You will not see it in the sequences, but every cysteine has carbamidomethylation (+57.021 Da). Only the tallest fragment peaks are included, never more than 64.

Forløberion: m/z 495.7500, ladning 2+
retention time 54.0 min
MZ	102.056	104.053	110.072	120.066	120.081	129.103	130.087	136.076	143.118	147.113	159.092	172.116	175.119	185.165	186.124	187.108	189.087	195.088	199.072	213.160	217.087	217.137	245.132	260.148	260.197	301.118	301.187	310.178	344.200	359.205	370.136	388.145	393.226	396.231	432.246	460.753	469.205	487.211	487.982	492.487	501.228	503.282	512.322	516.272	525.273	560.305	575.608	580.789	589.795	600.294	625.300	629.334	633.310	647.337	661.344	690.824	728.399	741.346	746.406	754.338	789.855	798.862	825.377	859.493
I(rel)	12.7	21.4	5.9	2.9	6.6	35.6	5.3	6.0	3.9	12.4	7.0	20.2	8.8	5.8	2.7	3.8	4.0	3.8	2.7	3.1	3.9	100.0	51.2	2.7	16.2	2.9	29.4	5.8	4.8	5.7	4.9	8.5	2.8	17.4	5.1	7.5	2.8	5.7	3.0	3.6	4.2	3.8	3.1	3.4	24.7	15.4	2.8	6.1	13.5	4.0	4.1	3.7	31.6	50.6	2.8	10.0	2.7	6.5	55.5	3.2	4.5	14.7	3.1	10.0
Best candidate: none found
Precursor neutral mass: 989.485 Da
Some peaks fit a peptide that may have been co-isolated: MLVSGAGDIK, 2+, precursor 495.77. Ions: y1+ 147.113, b2+ 245.132, y2+ 260.197, b3+ 344.200, y4+ 432.246, y5+ 503.282, y6+ 560.305, y7+ 647.337, y8+ 746.406, y9+ 859.493

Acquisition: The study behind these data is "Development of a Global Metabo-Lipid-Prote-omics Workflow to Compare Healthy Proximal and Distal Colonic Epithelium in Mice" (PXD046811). Material from Mus musculus was analysed. Sample details: genotype: wild type; health: healthy. The peptides result from digestion with trypsin. Instrument: Q Exactive HF-X, HCD.